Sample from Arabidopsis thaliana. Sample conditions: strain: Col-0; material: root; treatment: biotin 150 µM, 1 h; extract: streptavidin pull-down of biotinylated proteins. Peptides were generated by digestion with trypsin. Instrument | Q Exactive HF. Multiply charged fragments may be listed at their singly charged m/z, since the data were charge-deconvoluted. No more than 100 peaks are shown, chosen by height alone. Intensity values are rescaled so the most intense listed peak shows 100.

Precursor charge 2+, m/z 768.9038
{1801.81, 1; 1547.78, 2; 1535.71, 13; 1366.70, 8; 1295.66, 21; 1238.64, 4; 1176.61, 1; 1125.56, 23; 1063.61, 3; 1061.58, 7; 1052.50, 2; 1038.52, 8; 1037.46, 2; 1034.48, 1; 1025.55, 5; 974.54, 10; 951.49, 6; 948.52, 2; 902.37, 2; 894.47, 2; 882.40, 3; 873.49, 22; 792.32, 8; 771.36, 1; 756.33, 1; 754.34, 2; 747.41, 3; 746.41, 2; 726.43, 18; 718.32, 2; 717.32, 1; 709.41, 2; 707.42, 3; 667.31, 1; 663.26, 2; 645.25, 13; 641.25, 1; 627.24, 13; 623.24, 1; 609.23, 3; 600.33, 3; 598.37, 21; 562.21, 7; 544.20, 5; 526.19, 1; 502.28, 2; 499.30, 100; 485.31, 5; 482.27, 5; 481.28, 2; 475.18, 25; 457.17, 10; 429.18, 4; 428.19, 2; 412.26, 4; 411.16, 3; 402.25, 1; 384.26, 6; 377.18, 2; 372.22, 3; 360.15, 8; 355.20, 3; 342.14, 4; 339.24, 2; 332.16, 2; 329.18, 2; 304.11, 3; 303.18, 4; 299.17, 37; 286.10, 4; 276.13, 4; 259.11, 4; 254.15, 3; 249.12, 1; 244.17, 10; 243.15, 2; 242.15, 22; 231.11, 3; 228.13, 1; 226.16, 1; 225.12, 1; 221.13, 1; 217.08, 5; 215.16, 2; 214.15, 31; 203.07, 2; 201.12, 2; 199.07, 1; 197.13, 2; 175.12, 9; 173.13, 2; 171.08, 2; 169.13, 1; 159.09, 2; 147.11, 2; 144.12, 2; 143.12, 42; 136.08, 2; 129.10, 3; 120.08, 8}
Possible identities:
1. (cam)-LAGISSGFFDLQPK | 0.85
2. something else | 0.15
Molecular formula: C71H109N17O21
Bond coverage: 13 of 13
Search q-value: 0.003
Organism: Arabidopsis thaliana
Interpreted peaks:
* 120.08 = immonium F
* 129.10 = y1-18
* 143.12 = a1
* 144.12 = a1 M+1
* 147.11 = y1
* 214.15 = a2
* 215.16 = a2 M+1
* 226.16 = y2-18
* 242.15 = b2
* 243.15 = b2 M+1
* 244.17 = y2
* 299.17 = b3
* 355.20 = y3-17
* 372.22 = y3
* 384.26 = a4
* 412.26 = b4
* 481.28 = b5-18
* 485.31 = y4
* 600.33 = y5
* 747.41 = y6
* 894.47 = y7
* 951.49 = y8
* 1038.52 = y9
* 1052.50 = b10
* 1125.56 = y10
* 1238.64 = y11
* 1295.66 = y12
* 1366.70 = y13